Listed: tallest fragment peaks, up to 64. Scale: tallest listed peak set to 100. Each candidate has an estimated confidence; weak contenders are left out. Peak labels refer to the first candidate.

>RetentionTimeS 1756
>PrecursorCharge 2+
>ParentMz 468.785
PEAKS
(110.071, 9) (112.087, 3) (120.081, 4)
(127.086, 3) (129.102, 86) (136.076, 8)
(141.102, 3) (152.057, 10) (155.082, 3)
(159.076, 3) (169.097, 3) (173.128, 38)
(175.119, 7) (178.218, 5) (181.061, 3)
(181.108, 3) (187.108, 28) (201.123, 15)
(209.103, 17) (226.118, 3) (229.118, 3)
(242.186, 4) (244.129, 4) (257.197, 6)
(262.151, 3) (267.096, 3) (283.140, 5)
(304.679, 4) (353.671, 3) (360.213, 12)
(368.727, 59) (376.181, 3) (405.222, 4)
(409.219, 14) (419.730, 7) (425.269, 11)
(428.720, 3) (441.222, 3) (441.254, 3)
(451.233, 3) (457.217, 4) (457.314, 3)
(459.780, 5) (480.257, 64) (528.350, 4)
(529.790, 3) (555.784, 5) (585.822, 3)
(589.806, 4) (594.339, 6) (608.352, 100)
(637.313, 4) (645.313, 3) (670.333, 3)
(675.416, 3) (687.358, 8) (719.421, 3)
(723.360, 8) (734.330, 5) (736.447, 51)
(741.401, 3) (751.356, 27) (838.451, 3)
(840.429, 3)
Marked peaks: 175.119 (y1); 262.151 (y2); 409.219 (y3); 480.257 (y4); 608.352 (y5); 304.679 (y5^2+); 736.447 (y6); 368.727 (y6^2+); 425.269 (y7^2+); 201.123 (b2); 457.314 (b4); 528.350 (b5); 675.416 (b6); 719.421 (y6-NH3); 360.213 (y6-NH3^2+); 173.128 (a2); 459.780 (precursor-H2O^2+); 242.186 (int LK); 257.197 (int KK); 112.087 (imm(R-NH3)); 120.081 (imm(F))
Best hit: SLKKAFSR - 0.99
Chemical formula: C42H73N13O11 | Calculated monoisotopic mass: 935.5553 Da | Share of listed intensity explained: 56% | Cleavages seen: 7 of 7 | Protein match: Caveolae-associated protein 2 (CAVIN2, O95810) | Taxon: Homo sapiens | Neutral mass: 935.555 Da

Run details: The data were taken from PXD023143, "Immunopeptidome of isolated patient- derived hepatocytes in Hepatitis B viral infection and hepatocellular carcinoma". Sample from Homo sapiens. The study maps HLA class I peptides presented by primary hepatocytes isolated from liver tissue of patients with HBV infection and/or hepatocellular carcinoma, to find HBV-derived and tumour-associated antigen peptides for immunotherapy. Hepatocytes from tumour-free and tumour tissues were isolated without perfusion, HLA-I complexes were immunoprecipitated, and the eluted peptides were identified by LC-MS/MS. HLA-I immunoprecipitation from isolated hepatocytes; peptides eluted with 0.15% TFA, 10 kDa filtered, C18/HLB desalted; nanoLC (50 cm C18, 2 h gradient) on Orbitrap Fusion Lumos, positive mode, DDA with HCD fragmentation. Experimental condition: extract: HLA-I bound peptides (immunoprecipitation). Was there a digestion step? No, the peptides were measured without protease treatment. How were the spectra acquired? On Orbitrap Fusion Lumos, using HCD.